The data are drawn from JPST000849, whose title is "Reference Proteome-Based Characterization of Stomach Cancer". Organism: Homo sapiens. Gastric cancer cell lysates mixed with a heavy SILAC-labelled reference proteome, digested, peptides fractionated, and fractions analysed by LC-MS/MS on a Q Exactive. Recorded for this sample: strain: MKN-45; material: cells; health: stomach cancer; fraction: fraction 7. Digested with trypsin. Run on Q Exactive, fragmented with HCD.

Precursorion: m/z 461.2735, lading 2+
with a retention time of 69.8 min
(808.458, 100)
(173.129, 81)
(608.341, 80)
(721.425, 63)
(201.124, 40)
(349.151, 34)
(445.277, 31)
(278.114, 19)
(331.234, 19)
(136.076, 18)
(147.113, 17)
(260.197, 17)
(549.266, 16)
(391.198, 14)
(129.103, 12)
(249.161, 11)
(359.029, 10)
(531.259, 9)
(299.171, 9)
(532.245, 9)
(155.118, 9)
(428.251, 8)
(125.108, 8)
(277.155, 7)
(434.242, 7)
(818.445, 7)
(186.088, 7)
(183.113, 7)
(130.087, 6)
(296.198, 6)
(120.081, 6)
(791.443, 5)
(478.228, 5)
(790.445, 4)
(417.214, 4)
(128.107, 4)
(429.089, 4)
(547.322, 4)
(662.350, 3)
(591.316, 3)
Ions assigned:
- 129.10: y1-H2O
- 130.09: y1-NH3
- 136.08: immonium Y
- 147.11: y1
- 173.13: a2
- 183.11: b2-H2O
- 186.09: internal NA
- 201.12: b2
- 249.16: internal IY-CO
- 260.20: y2
- 277.16: internal IY
- 278.11: internal YN
- 296.20: b3-H2O
- 299.17: internal NAL
- 331.23: y3
- 349.15: internal YNA
- 391.20: internal IYN
- 428.25: y4-NH3
- 445.28: y4
- 478.23: internal SIYN
- 591.32: b5
- 608.34: y5
- 662.35: b6
- 721.43: y6
- 790.45: y7-H2O
- 808.46: y7
What it could be:
* LSIYNALK (0.99)
Calculated monoisotopic mass: 920.5331 Da
Precursor error: -0.7 ppm
Explained intensity: 86%
Bond coverage: 7 of 7
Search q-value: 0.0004
Protein: Plectin (PLEC, Q15149)
Protein positions: 3175-3182
Measured neutral mass: 920.532 Da